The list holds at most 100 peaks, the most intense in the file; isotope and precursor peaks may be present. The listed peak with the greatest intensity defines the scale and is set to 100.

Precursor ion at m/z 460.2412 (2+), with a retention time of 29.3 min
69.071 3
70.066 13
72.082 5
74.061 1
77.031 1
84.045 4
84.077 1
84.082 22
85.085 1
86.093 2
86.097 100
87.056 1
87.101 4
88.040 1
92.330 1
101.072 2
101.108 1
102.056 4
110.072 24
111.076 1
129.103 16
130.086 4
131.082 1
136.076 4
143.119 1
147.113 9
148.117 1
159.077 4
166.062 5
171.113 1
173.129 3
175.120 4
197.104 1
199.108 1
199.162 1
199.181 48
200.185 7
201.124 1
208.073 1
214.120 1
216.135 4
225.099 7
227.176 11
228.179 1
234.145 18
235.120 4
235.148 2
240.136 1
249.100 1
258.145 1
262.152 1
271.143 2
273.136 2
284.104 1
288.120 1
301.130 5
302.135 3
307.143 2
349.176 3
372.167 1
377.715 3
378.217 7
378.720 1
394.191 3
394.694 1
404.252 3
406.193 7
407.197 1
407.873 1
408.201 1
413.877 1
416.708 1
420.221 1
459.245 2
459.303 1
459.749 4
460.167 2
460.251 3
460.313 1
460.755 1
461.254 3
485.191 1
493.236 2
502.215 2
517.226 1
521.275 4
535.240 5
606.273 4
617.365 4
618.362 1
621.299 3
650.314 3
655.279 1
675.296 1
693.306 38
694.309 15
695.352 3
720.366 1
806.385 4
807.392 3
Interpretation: IISAEGDSK [very strong, 99%]
Modifications: none; Elemental formula: C38H66N10O16; Bond coverage: 8 of 8; Source protein: Prohibitin 1 (Phb1, P67778); Residues: 211-219; Species: Mus musculus
Ions assigned:
imm. L/I	86.10
a2	199.18
y7	693.31
imm. K-NH3	84.08
y2	234.15
y1-H2O	129.10
y7 iso1	694.31
b2	227.18
y1	147.11
a2 iso1	200.19
y4	406.19
y5	535.24
y6	606.27
y1-NH3	130.09
imm. L/I iso1	87.10
imm. E-H2O	84.05
internal SA	159.08
y8	806.39
y2-H2O	216.14
imm. E	102.06
y3	349.18
internal IS-CO	173.13
y8 iso1	807.39
y2 iso1	235.15
internal IS	201.12
internal SA-CO	131.08
b2 iso1	228.18
y7-H2O	675.30
internal SAE	288.12
imm. K	101.11
y4 iso1	407.20
y5-H2O	517.23
imm. D	88.04
imm. K-NH3 iso1	85.09
y1 iso1	148.12

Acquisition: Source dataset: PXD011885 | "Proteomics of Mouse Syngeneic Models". Sample source (organism): Mus musculus. enzyme=trypsin. The instrument was Q Exactive, and the fragmentation method was HCD.